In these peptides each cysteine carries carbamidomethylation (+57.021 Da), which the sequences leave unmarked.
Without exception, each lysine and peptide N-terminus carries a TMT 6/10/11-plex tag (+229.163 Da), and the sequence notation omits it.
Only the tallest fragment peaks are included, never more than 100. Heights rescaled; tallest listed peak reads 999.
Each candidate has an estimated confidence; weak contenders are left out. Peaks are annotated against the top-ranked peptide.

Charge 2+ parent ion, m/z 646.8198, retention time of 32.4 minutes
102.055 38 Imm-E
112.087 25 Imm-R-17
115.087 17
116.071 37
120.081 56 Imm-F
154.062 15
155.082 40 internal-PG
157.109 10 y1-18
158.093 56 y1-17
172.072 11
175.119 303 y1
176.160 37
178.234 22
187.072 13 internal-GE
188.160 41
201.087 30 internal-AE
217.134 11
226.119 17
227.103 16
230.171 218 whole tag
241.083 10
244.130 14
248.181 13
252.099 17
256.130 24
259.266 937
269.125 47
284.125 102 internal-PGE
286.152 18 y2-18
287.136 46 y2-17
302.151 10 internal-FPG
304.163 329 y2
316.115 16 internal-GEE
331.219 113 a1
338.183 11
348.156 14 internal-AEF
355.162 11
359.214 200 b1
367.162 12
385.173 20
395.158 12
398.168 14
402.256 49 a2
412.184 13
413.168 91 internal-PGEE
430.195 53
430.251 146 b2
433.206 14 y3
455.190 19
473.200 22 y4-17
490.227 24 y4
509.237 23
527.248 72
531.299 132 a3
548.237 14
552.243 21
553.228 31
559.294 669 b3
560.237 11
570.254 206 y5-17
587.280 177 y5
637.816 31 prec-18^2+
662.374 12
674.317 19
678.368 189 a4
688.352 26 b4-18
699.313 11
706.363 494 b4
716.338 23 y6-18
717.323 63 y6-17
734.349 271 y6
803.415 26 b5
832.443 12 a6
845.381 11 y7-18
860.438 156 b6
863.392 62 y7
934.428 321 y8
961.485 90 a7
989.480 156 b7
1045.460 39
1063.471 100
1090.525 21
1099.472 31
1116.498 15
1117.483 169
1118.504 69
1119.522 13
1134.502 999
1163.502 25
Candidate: EAEFPGEER, near certain
Modifications: only the fixed ones; Precursor mass error: +0.2 ppm; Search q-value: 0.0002; Species: Bacillus subtilis; Measured neutral mass: 1291.625 Da; Order not fixed by the main ion series: none

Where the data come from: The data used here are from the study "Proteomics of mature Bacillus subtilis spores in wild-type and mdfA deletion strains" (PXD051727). The sample analysed here came from Bacillus subtilis PY79. Conditions of this sample: strain: PY79; material: mature spores; extract: high pH reversed-phase peptide fraction; fraction: 1. The peptides result from digestion with trypsin. Measured on Orbitrap Fusion.